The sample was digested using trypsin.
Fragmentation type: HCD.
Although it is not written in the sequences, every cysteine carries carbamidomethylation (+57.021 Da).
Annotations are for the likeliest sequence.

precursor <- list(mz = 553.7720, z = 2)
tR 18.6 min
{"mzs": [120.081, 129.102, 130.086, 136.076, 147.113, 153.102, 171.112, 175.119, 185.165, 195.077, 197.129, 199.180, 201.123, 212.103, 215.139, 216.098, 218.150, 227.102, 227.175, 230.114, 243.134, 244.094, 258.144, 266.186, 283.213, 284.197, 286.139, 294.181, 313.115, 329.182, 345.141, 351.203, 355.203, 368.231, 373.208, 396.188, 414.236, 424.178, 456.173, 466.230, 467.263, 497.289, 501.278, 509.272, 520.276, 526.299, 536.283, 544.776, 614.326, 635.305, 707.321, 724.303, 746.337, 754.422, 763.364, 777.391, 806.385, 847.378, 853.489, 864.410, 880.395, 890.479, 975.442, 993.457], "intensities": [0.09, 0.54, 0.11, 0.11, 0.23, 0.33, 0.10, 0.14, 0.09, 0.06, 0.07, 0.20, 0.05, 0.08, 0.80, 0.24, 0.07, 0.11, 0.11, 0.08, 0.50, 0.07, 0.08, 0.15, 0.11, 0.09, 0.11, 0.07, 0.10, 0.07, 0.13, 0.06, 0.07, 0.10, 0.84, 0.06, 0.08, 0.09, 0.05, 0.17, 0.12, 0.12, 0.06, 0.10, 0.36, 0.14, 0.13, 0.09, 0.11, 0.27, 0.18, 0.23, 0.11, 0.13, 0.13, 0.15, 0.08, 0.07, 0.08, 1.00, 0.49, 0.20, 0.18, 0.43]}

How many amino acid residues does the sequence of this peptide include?
The peptide has 9 residues.

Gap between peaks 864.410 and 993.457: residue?
A residue mass of 129.043, that of glutamate (E), matches the observed gap of 129.047.

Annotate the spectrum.
immonium F 120.08 | y1-H2O 129.10 | y1-NH3 130.09 | y1 147.11 | int TQ-H2O 212.10 | a2 215.14 | int QD-CO 216.10 | int PE 227.10 | int TQ 230.11 | b2 243.13 | int QD 244.09 | y2-H2O 258.14 | int TQD 345.14 | y3 373.21 | y4 520.28 | y5 635.31 | y6-NH3 746.34 | y6 763.36 | y7-NH3 847.38 | y7 864.41 | y8-H2O 975.44 | y8 993.46

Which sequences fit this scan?
IETQDFPEK, 99%

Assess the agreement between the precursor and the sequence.
Theory gives m/z 553.7719; the error is then +0.3 ppm.

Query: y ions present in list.
y1, y3, y4, y5, y6, y7 and y8.

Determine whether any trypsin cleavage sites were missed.
Zero missed sites.